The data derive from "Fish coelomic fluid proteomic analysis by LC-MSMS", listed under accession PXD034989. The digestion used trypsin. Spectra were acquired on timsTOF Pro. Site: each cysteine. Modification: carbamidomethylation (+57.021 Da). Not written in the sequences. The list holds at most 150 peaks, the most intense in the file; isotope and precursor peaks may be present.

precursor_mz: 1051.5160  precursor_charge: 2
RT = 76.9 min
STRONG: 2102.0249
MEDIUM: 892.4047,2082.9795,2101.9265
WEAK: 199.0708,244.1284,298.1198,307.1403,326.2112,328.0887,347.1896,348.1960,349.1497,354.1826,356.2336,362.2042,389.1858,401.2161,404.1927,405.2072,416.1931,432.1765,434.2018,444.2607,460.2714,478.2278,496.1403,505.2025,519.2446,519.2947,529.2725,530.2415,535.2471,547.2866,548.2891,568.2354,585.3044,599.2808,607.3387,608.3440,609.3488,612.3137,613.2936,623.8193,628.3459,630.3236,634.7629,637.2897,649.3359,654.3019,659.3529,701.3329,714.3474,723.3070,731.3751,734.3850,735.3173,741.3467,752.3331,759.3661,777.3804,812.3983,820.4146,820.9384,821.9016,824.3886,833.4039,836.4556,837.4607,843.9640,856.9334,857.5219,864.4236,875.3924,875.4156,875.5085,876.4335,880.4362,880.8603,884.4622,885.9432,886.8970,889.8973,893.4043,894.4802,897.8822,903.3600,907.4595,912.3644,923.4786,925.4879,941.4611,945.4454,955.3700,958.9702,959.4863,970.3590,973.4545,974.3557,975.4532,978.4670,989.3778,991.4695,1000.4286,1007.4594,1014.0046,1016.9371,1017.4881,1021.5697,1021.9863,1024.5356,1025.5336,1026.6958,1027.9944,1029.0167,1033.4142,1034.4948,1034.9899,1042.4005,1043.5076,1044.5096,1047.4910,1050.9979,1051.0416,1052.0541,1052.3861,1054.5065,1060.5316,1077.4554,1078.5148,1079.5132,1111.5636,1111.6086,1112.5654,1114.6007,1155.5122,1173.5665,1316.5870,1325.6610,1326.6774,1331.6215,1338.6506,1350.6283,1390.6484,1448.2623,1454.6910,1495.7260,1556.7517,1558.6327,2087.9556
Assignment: GQFTLTEDVSTSTQFLEAK
Assignment confidence: 50%
Other candidates: GQFTLTEDVSTSTQFIEAK (50%)
Observed mass: 2101.017 Da
Peak identities under the best match:
  347.1896 y3
  348.1960 y3 M+1
  362.2042 internal FTL
  416.1931 b4-H2O
  434.2018 b4
  460.2714 y4
  519.2947 a5
  529.2725 b5-H2O
  547.2866 b5
  607.3387 y5
  608.3440 y5 M+1
  609.3488 y5 M+2
  630.3236 b6-H2O
  759.3661 b7-H2O
  777.3804 b7
  836.4556 y7
  837.4607 y7 M+1
  875.3924 b8-NH3
  876.4335 y16-H2O++
  892.4047 b8
  893.4043 b8 M+1
  923.4786 y8
  958.9702 y17++
  973.4545 b9-H2O
  991.4695 b9
  1014.0046 y18-H2O++
  1024.5356 y9
  1025.5336 y9 M+1
  1078.5148 b10
  1079.5132 b10 M+1
  1111.5636 y10
  1325.6610 y12
  1350.6283 b13-NH3
  1454.6910 y13
  2102.0249 precursor